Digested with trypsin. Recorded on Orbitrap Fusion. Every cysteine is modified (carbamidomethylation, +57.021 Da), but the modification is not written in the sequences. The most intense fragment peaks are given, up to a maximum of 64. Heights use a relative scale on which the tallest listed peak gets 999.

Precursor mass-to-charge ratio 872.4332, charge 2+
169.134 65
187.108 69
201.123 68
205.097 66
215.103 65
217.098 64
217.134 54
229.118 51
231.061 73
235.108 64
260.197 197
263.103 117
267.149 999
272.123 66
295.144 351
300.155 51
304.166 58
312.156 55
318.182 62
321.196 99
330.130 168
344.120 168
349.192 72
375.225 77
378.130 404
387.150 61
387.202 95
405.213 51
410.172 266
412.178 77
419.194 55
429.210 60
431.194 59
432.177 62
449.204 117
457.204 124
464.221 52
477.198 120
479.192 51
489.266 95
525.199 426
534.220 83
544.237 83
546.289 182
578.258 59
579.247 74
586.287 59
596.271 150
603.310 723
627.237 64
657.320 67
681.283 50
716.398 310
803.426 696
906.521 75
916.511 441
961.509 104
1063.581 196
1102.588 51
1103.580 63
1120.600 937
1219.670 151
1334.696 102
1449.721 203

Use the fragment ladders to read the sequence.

The 2+ precursor at m/z 872.4332 corresponds to a neutral mass of 1742.852 Da.

y series (read from the C-terminus; start 19.018, water plus a proton):
y2 260.197: +241.179 = a gap consistent with K + L/I
y3 375.225: +115.028 = D
y4 489.266: +114.041 = N
y5 546.289: +57.023 = G
y6 603.310: +57.021 = G
y7 716.398: +113.088 = L/I
y8 803.426: +87.028 = S
y9 916.511: +113.085 = L/I
y10 1063.581: +147.070 = F
y11 1120.600: +57.019 = G
y12 1219.670: +99.070 = V
y13 1334.696: +115.026 = D
y14 1449.721: +115.025 = D
Step from the final y ion to the whole peptide (MH+): 294.14 = a mass that would fit F + F

b series (read from the N-terminus; start 1.007, a proton):
b2 295.144: +294.137 = a mass that would fit F + F
b3 410.172: +115.028 = D
b4 525.199: +115.027 = D
b? 681.283: +156.084 = a gap consistent with R, or G + V

Together the steps give {294.137}DDVGFLSLGGND{241.179}, with each open stretch written as its mass. Any L could be I.

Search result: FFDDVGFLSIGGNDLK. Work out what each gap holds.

FF accounts for the 294.137 gap (calc. 294.137).
LK accounts for the 241.179 gap (calc. 241.179).
Total: 1742.852 Da calculated, 1742.852 Da from the precursor.

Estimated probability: 0.99
Annotated peaks: int DV-CO 187.11 | int LS 201.12 | int GF 205.10 | int DV 215.10 | int DL 229.12 | int DD 231.06 | int FD-CO 235.11 | y2 260.20 | int FD 263.10 | a2 267.15 | int DVG 272.12 | b2 295.14 | int VGF 304.17 | int GFL 318.18 | int DDV 330.13 | int GGND 344.12 | y3 375.23 | int FDD 378.13 | int DDVG 387.15 | int GFLS 405.21 | b3 410.17 | int DVGF 419.19 | int FDDV 477.20 | y4 489.27 | b4 525.20 | y5 546.29 | y6-NH3 586.29 | y6 603.31 | b6 681.28 | y7 716.40 | y8 803.43 | y9 916.51 | y10 1063.58 | y11-H2O 1102.59 | y11-NH3 1103.58 | y11 1120.60 | y12 1219.67 | y13 1334.70 | y14 1449.72